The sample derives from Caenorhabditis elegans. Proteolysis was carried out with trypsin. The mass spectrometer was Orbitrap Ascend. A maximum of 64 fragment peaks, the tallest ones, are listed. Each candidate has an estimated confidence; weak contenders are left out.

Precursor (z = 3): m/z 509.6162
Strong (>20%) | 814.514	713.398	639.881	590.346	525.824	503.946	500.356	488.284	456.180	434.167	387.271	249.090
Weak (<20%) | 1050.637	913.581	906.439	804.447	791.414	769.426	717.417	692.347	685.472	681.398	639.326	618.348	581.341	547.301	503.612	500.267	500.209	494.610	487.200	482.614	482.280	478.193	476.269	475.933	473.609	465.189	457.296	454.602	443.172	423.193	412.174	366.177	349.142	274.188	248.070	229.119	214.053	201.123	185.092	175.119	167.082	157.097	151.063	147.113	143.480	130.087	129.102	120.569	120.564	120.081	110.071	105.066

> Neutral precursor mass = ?
1525.827 Da [(m/z − 1.00728) × 3].

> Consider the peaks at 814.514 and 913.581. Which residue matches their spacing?
The step is 99.067; valine (V) has residue mass 99.068 and matches it.

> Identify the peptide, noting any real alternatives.
TM[Oxidation]VEHVEK[Carbamidomethyl]ILVR, fairly high, 90%

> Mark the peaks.
immonium H at 110.07, y1 at 175.12, b2-CH4SO at 185.09, int. VE-CO at 201.12, int. VE at 229.12, b2 at 249.09, y2 at 274.19, int. VEH at 366.18, y3 at 387.27, y7^2 at 457.30, y11^3 at 475.93, y11^3 isotope at 476.27, precursor-CH4SO^3 at 488.28, y4 at 500.36, precursor-H2O^3 at 503.61, precursor-NH3^3 at 503.95, y8^2 at 525.82, y9-H2O^2 at 581.34, y9^2 at 590.35, y10^2 at 639.88, y11-CH4SO^2 at 681.40, y5 at 685.47, y11^2 at 713.40, y6 at 814.51, y7 at 913.58, y8 at 1050.64